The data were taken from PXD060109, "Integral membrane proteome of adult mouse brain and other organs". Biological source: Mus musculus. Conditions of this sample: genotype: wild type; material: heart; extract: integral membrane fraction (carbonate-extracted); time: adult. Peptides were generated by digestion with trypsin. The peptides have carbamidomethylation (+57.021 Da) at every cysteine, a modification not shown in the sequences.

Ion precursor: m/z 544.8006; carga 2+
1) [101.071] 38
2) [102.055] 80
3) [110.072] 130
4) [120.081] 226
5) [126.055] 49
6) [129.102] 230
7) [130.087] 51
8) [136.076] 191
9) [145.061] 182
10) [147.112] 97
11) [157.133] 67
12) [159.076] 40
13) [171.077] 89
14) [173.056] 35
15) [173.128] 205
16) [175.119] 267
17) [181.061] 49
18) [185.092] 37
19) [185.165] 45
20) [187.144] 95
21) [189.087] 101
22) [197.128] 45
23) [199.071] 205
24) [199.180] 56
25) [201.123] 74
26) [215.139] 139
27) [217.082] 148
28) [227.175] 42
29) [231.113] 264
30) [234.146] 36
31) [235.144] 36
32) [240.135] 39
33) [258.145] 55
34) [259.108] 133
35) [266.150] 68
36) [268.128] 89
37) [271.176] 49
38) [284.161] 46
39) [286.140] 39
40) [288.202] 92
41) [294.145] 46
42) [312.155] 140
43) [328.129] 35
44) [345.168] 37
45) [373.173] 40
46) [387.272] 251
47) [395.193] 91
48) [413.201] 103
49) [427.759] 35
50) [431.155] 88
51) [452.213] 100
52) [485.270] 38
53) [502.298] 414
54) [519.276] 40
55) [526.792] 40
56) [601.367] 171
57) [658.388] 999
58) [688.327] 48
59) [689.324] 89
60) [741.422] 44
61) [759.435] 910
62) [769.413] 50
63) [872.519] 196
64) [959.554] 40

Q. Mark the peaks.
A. 175.119 = y1 +R | 288.202 = y2 +L | 387.272 = y3 +V | 502.298 = y4 +D | 601.367 = y5 +V | 658.388 = y6 +G | 759.435 = y7 +T | 872.519 = y8 +L | 959.554 = y9 +S | 217.082 = b2 +ES | 271.176 = y2-NH3 | 485.270 = y4-NH3 | 741.422 = y7-H2O | 427.759 = y8-H2O++ | 199.071 = b2-H2O | 312.155 = b3-H2O | 413.201 = b4-H2O | 102.055 = a1 | 189.087 = a2 | 159.076 = TG internal | 173.128 = SL-CO internal | 187.144 = LT-CO internal | 197.128 = LT-H2O internal | 201.123 = SL internal | 215.139 = LT internal | 240.135 = TGV-H2O internal | 258.145 = TGV internal | 373.173 = TGVD internal

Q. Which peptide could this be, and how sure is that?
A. ESLTGVDVLR (prob. 99%)

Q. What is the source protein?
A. Dihydroxyacetone phosphate acyltransferase (Gnpat, P98192), residues 90 to 99.

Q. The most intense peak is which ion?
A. What appears at m/z 658.388 is y6, namely the last 6 residues (GVDVLR), charge 1+.